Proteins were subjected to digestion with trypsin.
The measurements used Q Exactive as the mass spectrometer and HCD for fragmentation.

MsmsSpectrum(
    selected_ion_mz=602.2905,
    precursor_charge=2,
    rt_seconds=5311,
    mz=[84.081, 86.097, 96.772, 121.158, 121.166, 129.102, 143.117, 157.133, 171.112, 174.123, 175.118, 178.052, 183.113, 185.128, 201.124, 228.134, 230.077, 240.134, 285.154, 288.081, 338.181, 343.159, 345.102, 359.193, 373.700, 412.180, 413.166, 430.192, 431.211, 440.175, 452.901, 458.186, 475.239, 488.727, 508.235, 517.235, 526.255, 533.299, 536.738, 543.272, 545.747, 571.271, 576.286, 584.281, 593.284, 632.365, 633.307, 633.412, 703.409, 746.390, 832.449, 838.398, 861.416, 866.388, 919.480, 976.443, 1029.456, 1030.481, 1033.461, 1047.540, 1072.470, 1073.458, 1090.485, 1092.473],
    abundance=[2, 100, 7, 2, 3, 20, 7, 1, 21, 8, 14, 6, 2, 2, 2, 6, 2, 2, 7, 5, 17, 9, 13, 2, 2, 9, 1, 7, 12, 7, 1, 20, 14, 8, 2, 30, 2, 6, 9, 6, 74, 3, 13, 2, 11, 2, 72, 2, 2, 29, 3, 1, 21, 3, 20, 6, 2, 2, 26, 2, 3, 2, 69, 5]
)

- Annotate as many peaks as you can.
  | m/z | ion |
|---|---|
| 175.12 | y1 +R |
| 338.18 | y2 +Y |
| 475.24 | y3 +H |
| 576.29 | y4 +T |
| 633.31 | y5 +G |
| 746.39 | y6 +L |
| 373.70 | y6²⁺ |
| 861.42 | y7 +D |
| 431.21 | y7²⁺ |
| 976.44 | y8 +D |
| 488.73 | y8²⁺ |
| 1033.46 | y9 +G |
| 517.24 | y9²⁺ |
| 1090.49 | y10 +G |
| 545.75 | y10²⁺ |
| 171.11 | b2 +IG |
| 228.13 | b3 +G |
| 343.16 | b4 +D |
| 458.19 | b5 +D |
| 571.27 | b6 +L |
| 866.39 | b9 +GTH |
| 1029.46 | b10 +Y |
| 508.24 | y9-H2O²⁺ |
| 1072.47 | y10-H2O |
| 1073.46 | y10-NH3 |
| 536.74 | y10-H2O²⁺ |
| 440.18 | b5-H2O |
| 143.12 | a2 |
| 430.19 | a5 |
| 543.27 | a6 |
| 838.40 | a9 |
| 593.28 | prec-H2O²⁺ |
| 230.08 | internal GGD |
| 288.08 | internal GDD |
| 345.10 | internal GGDD |
| 86.10 | imm. L/I |

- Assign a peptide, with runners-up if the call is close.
  IGGDDLGTHYR (confidence 99%)

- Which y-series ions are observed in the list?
  y1, y2, y3, y4, y5, y6, y7, y8, y9 and y10.

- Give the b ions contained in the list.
  b2, b3, b4, b5, b6, b9 and b10.